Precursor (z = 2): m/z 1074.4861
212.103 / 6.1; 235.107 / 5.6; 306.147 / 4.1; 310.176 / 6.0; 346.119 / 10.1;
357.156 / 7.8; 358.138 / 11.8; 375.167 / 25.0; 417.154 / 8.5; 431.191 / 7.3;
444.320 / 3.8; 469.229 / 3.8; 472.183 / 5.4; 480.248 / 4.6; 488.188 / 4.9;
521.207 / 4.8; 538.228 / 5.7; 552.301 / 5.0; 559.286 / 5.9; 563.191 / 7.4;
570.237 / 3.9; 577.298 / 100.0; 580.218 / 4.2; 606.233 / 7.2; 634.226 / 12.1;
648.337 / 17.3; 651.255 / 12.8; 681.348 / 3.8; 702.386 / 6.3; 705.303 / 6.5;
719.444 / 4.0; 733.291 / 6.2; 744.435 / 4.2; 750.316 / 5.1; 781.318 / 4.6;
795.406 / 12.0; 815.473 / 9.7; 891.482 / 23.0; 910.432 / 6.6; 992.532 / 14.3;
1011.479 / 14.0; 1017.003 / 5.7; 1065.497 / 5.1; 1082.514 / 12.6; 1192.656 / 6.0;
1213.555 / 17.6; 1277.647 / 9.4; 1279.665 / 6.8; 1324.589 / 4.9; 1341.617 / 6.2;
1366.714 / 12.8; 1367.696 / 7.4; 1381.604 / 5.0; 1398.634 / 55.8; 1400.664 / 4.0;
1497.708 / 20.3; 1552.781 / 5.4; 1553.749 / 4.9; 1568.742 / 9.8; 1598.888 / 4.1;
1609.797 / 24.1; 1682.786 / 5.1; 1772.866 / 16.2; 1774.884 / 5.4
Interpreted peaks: 480.248 y4, 577.298 y5 +P, 648.337 y6 +A, 795.406 y7 +F, 910.432 y8 +D, 1011.479 y9 +T, 1082.514 y10 +A, 1213.555 y11 +M, 1341.617 y12 +Q, 1398.634 y13 +G, 1497.708 y14 +V, 1568.742 y15 +A, 1682.786 y16 +N, 235.107 b2 +YA, 306.147 b3 +A, 580.218 b5 +C(cam)N, 651.255 b6 +A, 750.316 b7 +V, 1065.497 y10-NH3, 1324.589 y12-NH3, 1381.604 y13-NH3, 563.191 b5-NH3, 634.226 b6-NH3, 733.291 b7-NH3, 346.119 int AC(cam)N, 417.154 int AAC(cam)N, 431.191 int DFAP
Match: YAAC(cam)NAVGQMATDFAPGFQ(deam)K
Confidence: 99%
Chemical formula: C94H138N24O30S2
Calculated mass: 2146.9452 Da
Error: +5.8 ppm
Bond coverage: 15 of 19

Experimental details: The sample was obtained from Homo sapiens. Recorded for this sample: run type: fraction series; material: cell lysate tryptic digest; method: 2D SCX-RP UHPLC-MS/MS, long gradients; fraction: SCX 20 mM salt step. The peptides come from proteins digested with trypsin. Dissociation method: HCD.